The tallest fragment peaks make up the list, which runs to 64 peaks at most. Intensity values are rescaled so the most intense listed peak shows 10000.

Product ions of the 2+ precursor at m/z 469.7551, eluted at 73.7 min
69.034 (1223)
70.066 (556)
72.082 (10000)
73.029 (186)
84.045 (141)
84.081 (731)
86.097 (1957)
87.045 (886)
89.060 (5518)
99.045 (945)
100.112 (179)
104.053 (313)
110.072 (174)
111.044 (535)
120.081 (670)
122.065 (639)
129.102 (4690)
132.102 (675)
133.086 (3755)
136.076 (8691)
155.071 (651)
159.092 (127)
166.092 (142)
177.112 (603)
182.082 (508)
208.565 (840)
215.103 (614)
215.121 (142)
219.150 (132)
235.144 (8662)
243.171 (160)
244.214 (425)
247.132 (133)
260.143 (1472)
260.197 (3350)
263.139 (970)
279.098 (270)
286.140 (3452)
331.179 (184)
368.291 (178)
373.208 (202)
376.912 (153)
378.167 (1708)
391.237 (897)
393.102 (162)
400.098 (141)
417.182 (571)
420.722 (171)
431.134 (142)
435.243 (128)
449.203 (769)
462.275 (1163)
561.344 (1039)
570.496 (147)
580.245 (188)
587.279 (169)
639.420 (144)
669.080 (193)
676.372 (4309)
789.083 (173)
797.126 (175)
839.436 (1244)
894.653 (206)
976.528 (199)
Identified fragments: 132.102 is y1 +L, 260.197 is y2 +K, 391.237 is y3 +M, 462.275 is y4 +A, 561.344 is y5 +V, 676.372 is y6 +D, 839.436 is y7 +Y, 263.139 is b2 +VY, 378.167 is b3 +D, 243.171 is y2-NH3, 235.144 is a2, 215.103 is internal DV, 260.143 is internal MK, 279.098 is internal YD, 286.140 is internal DVA, 331.179 is internal AMK, 417.182 is internal DVAM, 449.203 is internal YDVA, 72.082 is imm V, 84.081 is imm K-NH3, 86.097 is imm L/I, 104.053 is imm M, 136.076 is imm Y
Sequence: VYDVAMKL
Match confidence: near certain
PTMs: none
Molecular formula: C43H71N9O12S
Monoisotopic mass: 937.4943 Da
Intensity explained: 67%
Bond coverage: 7 of 7
Organism: Homo sapiens
Neutral mass: 937.496 Da

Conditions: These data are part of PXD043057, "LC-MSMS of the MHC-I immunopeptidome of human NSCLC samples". Origin (species): Homo sapiens. Sample details: material: lung tumor tissue; clinical group: non-small cell lung carcinoma; extract: MHC class I immunoprecipitation (W6/32), eluted peptides. Proteolytic digestion was not part of the sample preparation. MS instrument: orbitrap.